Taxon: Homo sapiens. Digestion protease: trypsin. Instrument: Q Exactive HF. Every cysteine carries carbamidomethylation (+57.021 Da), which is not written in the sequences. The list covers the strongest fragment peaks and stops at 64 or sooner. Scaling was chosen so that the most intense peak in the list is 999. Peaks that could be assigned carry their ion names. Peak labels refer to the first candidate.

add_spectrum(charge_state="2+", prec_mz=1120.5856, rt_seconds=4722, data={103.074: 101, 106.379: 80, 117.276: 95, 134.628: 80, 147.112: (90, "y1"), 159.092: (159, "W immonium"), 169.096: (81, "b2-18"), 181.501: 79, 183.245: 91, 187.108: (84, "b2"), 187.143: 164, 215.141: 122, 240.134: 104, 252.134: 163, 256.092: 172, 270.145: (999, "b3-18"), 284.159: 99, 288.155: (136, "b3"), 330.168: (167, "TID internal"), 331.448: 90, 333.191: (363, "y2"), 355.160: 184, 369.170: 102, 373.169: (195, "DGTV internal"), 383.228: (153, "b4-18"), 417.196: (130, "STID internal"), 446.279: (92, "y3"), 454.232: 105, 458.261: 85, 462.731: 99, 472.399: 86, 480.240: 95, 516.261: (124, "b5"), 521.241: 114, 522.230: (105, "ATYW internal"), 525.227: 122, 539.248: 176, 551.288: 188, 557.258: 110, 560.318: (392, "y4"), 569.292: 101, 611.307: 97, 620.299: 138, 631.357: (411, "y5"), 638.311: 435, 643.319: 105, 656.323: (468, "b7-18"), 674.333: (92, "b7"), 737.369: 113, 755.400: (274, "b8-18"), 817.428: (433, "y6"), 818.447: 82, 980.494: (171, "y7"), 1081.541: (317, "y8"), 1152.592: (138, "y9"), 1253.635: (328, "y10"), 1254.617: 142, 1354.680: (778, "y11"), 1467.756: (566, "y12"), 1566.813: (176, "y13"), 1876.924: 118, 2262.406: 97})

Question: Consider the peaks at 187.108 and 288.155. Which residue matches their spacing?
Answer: It works out to 101.047, which fits threonine (T) (residue mass 101.048).

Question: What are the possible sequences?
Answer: VSTIDGTVITTATYWANLWK [0.99]

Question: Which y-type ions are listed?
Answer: y1, y2, y3, y4, y5, y6, y7, y8, y9, y10, y11, y12 and y13.

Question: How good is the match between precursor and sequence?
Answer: +1.9 ppm, based on a calculated m/z of 1120.5835.

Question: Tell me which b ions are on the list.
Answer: b2, b3, b5 and b7.